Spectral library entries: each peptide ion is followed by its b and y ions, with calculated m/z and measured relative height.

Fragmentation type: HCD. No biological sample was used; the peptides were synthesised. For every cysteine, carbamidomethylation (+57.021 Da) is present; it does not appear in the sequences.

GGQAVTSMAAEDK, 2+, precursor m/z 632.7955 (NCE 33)
115.050|14 [b(2)+]
147.113|10 [y(1)+]
243.109|63 [b(3)+]
262.140|18 [y(2)+]
314.146|52 [b(4)+]
391.182|11 [y(3)+]
413.214|11 [b(5)+]
462.219|22 [y(4)+]
514.262|2 [b(6)+]
533.257|20 [y(5)+]
601.294|1 [b(7)+]
664.297|13 [y(6)+]
751.329|31 [y(7)+]
852.377|100 [y(8)+]
951.445|42 [y(9)+]
1022.482|33 [y(10)+]

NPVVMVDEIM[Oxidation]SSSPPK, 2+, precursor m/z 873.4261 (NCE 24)
147.113|1 [y(1)+]
212.103|24 [b(2)+]
244.166|3 [y(2)+]
311.171|76 [b(3)+]
341.218|43 [y(3)+]
410.240|57 [b(4)+]
428.250|9 [y(4)+]
515.282|3 [y(5)+]
541.280|30 [b(5)+]
602.314|11 [y(6)+]
640.349|19 [b(6)+]
668.810|2 [y(12)++]
749.350|13 [y(7)+]
755.376|6 [b(7)+]
767.878|2 [y(14)++]
816.405|16 [y(15)++]
862.434|11 [y(8)+]
884.418|6 [b(8)+]
991.477|14 [y(9)+]
997.502|7 [b(9)+]
1106.503|59 [y(10)+]
1144.538|4 [b(10)+]
1205.572|50 [y(11)+]
1231.570|1 [b(11)+]
1318.602|5 [b(12)+]
1336.612|100 [y(12)+]
1405.634|4 [b(13)+]
1435.681|59 [y(13)+]
1534.749|7 [y(14)+]

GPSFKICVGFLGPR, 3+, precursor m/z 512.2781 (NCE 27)
155.081|31 [b(2)+]
175.119|6 [y(1)+]
221.642|6 [y(4)++]
242.114|8 [b(3)+]
272.172|7 [y(2)+]
295.176|5 [y(5)++]
323.687|2 [y(6)++]
329.193|78 [y(3)+]
389.182|3 [b(4)+]
395.699|9 [b(7)++]
442.277|73 [y(4)+]
445.234|2 [b(8)++]
453.237|3 [y(8)++]
473.744|4 [b(9)++]
517.277|27 [b(5)+]
547.279|3 [b(10)++]
573.826|27 [y(10)++]
589.346|36 [y(5)+]
630.361|7 [b(6)+]
646.367|91 [y(6)+]
647.360|51 [y(11)++]
690.876|100 [y(12)++]
739.403|2 [y(13)++]
745.436|18 [y(7)+]
790.392|16 [b(7)+]
889.460|6 [b(8)+]
905.466|19 [y(8)+]
946.482|17 [b(9)+]
1018.550|15 [y(9)+]
1093.550|9 [b(10)+]
1146.645|1 [y(10)+]

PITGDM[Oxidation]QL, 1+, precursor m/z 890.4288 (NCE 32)
211.144|49 [b(2)+]
260.160|27 [y(2)+]
312.192|39 [b(3)+]
369.213|16 [b(4)+]
407.196|40 [y(3)+]
484.240|100 [b(5)+]
522.223|5 [y(4)+]
579.244|10 [y(5)+]
631.276|24 [b(6)+]
680.292|54 [y(6)+]
759.334|32 [b(7)+]
793.376|5 [y(7)+]

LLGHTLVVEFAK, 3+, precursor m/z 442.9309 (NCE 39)
147.113|95 [y(1)+]
183.113|3 [y(3)++]
218.150|99 [y(2)+]
227.175|9 [b(2)+]
261.655|3 [b(5)++]
365.218|100 [y(3)+]
421.256|10 [b(4)+]
494.261|52 [y(4)+]
522.303|47 [b(5)+]
550.809|4 [y(10)++]
593.329|55 [y(5)+]
635.388|15 [b(6)+]
692.398|30 [y(6)+]
734.456|6 [b(7)+]
805.482|24 [y(7)+]
833.524|1 [b(8)+]
906.529|29 [y(8)+]
1043.588|1 [y(9)+]

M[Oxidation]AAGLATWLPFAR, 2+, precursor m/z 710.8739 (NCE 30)
175.119|16 [y(1)+]
219.080|52 [b(2)+]
246.156|4 [y(2)+]
290.117|34 [b(3)+]
347.138|16 [b(4)+]
460.222|13 [b(5)+]
490.277|83 [y(4)+]
531.260|3 [b(6)+]
603.361|31 [y(5)+]
632.307|2 [b(7)+]
789.441|35 [y(6)+]
890.488|66 [y(7)+]
961.525|100 [y(8)+]
1074.609|21 [y(9)+]
1131.631|83 [y(10)+]
1202.668|47 [y(11)+]
1273.705|3 [y(12)+]

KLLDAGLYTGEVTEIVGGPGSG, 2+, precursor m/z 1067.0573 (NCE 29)
163.071|2 [y(2)+]
220.093|3 [y(3)+]
242.186|1 [b(2)+]
317.146|100 [y(4)+]
355.270|4 [b(3)+]
374.167|44 [y(5)+]
431.188|44 [y(6)+]
470.297|4 [b(4)+]
530.257|29 [y(7)+]
541.334|5 [b(5)+]
581.311|3 [b(11)++]
598.356|3 [b(6)+]
630.845|2 [b(12)++]
643.341|6 [y(8)+]
681.369|4 [b(13)++]
711.440|12 [b(7)+]
745.891|6 [b(14)++]
772.384|2 [y(9)+]
802.432|3 [b(15)++]
873.431|2 [y(10)+]
874.503|11 [b(8)+]
975.551|7 [b(9)+]
1032.572|3 [b(10)+]
1161.615|8 [b(11)+]
1260.683|9 [b(12)+]
1361.731|2 [b(13)+]
1490.774|3 [b(14)+]

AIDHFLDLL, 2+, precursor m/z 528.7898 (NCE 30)
132.102|55 [y(1)+]
185.128|7 [b(2)+]
245.186|18 [y(2)+]
406.701|8 [b(7)++]
437.214|8 [b(4)+]
463.243|4 [b(8)++]
584.283|19 [b(5)+]
697.367|11 [b(6)+]
812.394|100 [b(7)+]
925.478|36 [b(8)+]

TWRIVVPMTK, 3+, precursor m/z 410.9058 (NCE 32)
147.113|24 [y(1)+]
222.621|4 [b(3)++]
238.631|30 [y(4)++]
248.160|74 [y(2)+]
279.163|7 [b(4)++]
288.134|6 [b(2)+]
328.698|7 [b(5)++]
378.232|1 [b(6)++]
379.201|27 [y(3)+]
444.235|35 [b(3)+]
472.292|6 [y(8)++]
476.254|100 [y(4)+]
557.319|50 [b(4)+]
565.331|13 [y(9)++]
575.322|13 [y(5)+]
656.388|90 [b(5)+]
674.391|2 [y(6)+]
755.456|14 [b(6)+]
983.549|2 [b(8)+]

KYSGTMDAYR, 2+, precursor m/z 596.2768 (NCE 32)
175.119|10 [y(1)+]
292.166|12 [b(2)+]
338.182|1 [y(2)+]
379.198|2 [b(3)+]
409.219|25 [y(3)+]
524.246|6 [y(4)+]
655.287|6 [y(5)+]
756.334|6 [y(6)+]
783.334|4 [b(7)+]
813.356|20 [y(7)+]
854.371|1 [b(8)+]
900.388|100 [y(8)+]
1063.451|65 [y(9)+]

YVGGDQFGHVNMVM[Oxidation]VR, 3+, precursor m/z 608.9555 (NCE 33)
175.119|14 [y(1)+]
263.139|29 [b(2)+]
274.187|4 [y(2)+]
320.160|3 [b(3)+]
421.223|8 [y(3)+]
501.255|9 [y(8)++]
520.291|6 [y(4)+]
529.765|9 [y(9)++]
603.300|10 [y(10)++]
651.332|6 [y(5)+]
667.329|5 [y(11)++]
724.842|4 [y(12)++]
753.353|9 [y(13)++]
765.375|25 [y(6)+]
781.864|100 [y(14)++]
831.398|13 [y(15)++]
864.443|16 [y(7)+]
1001.502|7 [y(8)+]
1058.523|13 [y(9)+]
1205.592|4 [y(10)+]

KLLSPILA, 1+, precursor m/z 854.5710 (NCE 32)
203.139|14 [y(2)+]
242.186|7 [b(2)+]
316.223|7 [y(3)+]
355.270|31 [b(3)+]
413.276|76 [y(4)+]
442.302|100 [b(4)+]
500.308|31 [y(5)+]
539.355|18 [b(5)+]
613.392|7 [y(6)+]
652.439|61 [b(6)+]
765.523|67 [b(7)+]